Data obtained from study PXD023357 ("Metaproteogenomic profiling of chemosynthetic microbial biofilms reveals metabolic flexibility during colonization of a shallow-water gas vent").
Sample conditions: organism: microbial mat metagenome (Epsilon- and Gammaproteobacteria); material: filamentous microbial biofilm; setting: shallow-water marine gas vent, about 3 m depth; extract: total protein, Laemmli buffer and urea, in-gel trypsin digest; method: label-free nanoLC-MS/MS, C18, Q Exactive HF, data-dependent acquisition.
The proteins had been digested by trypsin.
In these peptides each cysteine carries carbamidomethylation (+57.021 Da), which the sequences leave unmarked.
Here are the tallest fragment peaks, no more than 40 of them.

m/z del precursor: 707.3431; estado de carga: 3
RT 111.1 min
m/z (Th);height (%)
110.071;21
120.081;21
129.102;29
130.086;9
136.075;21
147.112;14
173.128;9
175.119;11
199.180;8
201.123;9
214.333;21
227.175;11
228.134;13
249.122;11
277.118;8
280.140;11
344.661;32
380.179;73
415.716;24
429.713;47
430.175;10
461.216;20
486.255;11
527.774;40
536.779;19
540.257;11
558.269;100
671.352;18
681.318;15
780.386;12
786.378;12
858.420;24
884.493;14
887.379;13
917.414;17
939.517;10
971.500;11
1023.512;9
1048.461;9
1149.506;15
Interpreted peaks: 110.071: Imm-H | 129.102: y1-H2O | 130.086: y1-NH3 | 147.112: y1 | 228.134: internal LN | 280.140: b5++ | 344.661: b6++ | 380.179: b7++ | 429.713: b8++ | 461.216: y4 | 486.255: b9++ | 527.774: b10-H2O++ | 536.779: b10++ | 558.269: y5 | 671.352: y6 | 786.378: y7 | 858.420: b8 | 917.414: y8 | 971.500: b9 | 1048.461: y9 | 1149.506: y10
Best match: HGLNHEAVITMMDLPPGCK (0.99)
Modified residues: only the fixed ones
Chemical formula: C90H146N26O27S3
Calculated mass: 2119.0013 Da
Intensity explained: 69%
Cleavages seen: 12 of 18
Observed mass: 2119.007 Da
Order taken from the database: H1-H5, P16-C18